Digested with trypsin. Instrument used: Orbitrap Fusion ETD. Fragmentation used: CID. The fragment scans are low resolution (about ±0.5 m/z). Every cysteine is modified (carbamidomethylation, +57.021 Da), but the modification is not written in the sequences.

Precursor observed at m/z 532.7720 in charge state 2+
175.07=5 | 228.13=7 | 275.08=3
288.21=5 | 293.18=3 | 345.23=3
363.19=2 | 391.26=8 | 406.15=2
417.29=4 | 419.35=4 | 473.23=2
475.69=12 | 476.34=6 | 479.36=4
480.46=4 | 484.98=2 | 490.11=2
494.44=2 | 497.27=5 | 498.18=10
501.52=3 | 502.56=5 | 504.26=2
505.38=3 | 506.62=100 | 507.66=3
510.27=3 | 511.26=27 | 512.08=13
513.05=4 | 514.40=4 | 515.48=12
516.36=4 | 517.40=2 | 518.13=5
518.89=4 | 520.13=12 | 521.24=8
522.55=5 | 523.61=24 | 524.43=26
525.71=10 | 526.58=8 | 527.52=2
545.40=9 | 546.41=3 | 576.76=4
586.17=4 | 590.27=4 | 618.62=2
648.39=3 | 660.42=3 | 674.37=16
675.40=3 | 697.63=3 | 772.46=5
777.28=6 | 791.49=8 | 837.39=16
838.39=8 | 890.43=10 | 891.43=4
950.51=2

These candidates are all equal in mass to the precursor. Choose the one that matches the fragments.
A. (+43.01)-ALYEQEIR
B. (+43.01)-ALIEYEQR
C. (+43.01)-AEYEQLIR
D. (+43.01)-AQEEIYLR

A, peptide (+43.01)-ALYEQEIR. Ion types: b and y; matched: 15 for A, 7 for B, 6 for C and 7 for D.

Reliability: 85%
Identified fragments: prec-H2O++ at 523.61 | y6 at 837.39 | y5 at 674.37 | y7++ at 475.69 | b4 at 520.13 | b7 at 890.43 | y4 at 545.40 | b3 at 391.26 | y6 13C at 838.39 | b2 at 228.13 | b6 at 777.28 | y2 at 288.21 | y1 at 175.07 | y3 at 417.29 | b7 13C at 891.43 | y5 13C at 675.40 | y4 13C at 546.41 | b5 at 648.39 | y7 at 950.51 | a3 at 363.19